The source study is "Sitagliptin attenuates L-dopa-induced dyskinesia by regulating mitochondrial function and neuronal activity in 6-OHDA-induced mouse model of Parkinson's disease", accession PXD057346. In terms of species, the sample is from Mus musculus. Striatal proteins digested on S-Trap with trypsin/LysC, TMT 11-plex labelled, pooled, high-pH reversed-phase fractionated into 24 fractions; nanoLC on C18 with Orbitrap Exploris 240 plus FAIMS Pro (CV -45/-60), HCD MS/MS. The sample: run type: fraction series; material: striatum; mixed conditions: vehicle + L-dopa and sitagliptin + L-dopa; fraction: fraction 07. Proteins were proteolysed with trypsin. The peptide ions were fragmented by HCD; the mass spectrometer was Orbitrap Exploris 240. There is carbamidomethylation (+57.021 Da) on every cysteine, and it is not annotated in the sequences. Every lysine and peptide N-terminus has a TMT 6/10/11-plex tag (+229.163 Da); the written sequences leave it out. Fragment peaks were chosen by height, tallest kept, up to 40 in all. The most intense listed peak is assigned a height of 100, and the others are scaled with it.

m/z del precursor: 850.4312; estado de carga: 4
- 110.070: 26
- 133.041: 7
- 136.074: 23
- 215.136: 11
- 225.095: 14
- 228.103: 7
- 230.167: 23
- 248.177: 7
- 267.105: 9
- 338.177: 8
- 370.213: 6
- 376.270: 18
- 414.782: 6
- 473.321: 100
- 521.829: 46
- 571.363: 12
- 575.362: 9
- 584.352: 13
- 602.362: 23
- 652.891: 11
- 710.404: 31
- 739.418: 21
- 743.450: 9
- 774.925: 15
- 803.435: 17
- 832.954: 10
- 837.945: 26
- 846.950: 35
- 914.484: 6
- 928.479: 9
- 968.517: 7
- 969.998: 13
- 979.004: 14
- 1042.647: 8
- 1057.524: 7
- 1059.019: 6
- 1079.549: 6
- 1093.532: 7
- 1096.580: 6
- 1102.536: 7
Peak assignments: 376.270: y1, 473.321: y2, 602.362: y3, 739.418: y4, 370.213: y4^2, 968.517: y6, 1096.580: y7, 414.782: b3^2, 1042.647: b5, 521.829: b5^2, 571.363: b6^2, 652.891: b7^2, 710.404: b8^2, 774.925: b9^2, 803.435: b10^2, 846.950: b11^2, 928.479: b12^2, 979.004: b13^2, 1059.019: b14^2, 1102.536: b15^2, 584.352: y3-H2O, 1079.549: y7-NH3, 837.945: b11-H2O^2, 969.998: b13-H2O^2, 1093.532: b15-H2O^2, 267.105: int HE, 110.070: immonium H, 133.041: immonium C(cam), 136.074: immonium Y, 230.167: tag ion
Top hit: IQKVDVYDEGSYTCSVQTQHEPK [very strong]
Modifications: only the fixed ones
Formula: C140[13C]12H239N34[15N]3O48S
Monoisotopic mass: 3397.7433 Da
Matched intensity: 86%
Source protein: Limbic system-associated membrane protein (Lsamp, Q8BLK3)
Taxon: Mus musculus
Neutral mass: 3397.696 Da
Order not shown by the fragments: I1-K3, V4-D5, T18-Q19